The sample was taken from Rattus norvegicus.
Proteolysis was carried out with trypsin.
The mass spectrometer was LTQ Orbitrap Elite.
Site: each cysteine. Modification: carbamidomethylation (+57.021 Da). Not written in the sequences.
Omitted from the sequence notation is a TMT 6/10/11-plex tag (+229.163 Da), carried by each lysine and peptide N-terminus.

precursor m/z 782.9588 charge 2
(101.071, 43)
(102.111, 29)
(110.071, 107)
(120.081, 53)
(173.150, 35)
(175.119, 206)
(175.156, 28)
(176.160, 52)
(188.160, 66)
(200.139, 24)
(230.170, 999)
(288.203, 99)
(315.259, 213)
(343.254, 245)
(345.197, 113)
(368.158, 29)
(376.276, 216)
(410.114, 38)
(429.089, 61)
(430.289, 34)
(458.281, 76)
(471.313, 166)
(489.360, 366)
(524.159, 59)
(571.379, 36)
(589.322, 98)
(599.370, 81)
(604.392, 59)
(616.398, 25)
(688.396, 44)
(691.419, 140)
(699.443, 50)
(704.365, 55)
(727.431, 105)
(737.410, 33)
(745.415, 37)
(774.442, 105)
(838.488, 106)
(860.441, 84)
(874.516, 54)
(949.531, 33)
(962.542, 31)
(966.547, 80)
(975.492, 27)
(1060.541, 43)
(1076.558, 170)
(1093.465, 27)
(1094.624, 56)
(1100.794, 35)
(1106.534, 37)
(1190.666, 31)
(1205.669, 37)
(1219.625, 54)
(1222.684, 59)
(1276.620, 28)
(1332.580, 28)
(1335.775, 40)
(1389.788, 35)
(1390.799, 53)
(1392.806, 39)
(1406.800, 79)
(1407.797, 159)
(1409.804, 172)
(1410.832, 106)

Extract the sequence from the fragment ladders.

Charge 2+ and m/z 782.9588 put the neutral mass of the precursor at 1563.903 Da.

y series, reading in from the C-terminus, initial value water plus a proton (19.018):
y1 376.276: +357.258 = K(+229.16)
y2 489.360: +113.084 = L/I
y3 604.392: +115.032 = D
y4 691.419: +87.027 = S
y5 838.488: +147.069 = F
y6 966.547: +128.059 = Q
Subtract the last y ion from the whole peptide (MH+): 598.36 = unidentified residues

Start at 1.007 (a proton) and follow the b series from the N-terminus:
b1 343.254: +342.247 = L/I with the terminal +229.16
b2 471.313: +128.059 = Q
b3 599.370: +128.057 = Q
b4 727.431: +128.061 = Q
b ion 1076.558: +349.127 = tentatively W + Y, order unknown
MH+ minus water minus the last b ion: 470.34 = tentatively K(+229.16) + L/I, order unknown

Calculated mass 1563.903 Da; matched peptide IQQQFSDLK. The mass differences alone cannot distinguish L from I.

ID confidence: almost certain
Interpreted peaks:
mz,ion
101.071,immonium Q
120.081,immonium F
230.170,intact tag
315.259,a1
343.254,b1
376.276,y1
471.313,b2
489.360,y2
571.379,a3
599.370,b3
604.392,y3
691.419,y4
727.431,b4
774.442,p-NH3++
838.488,y5
966.547,y6
1076.558,b7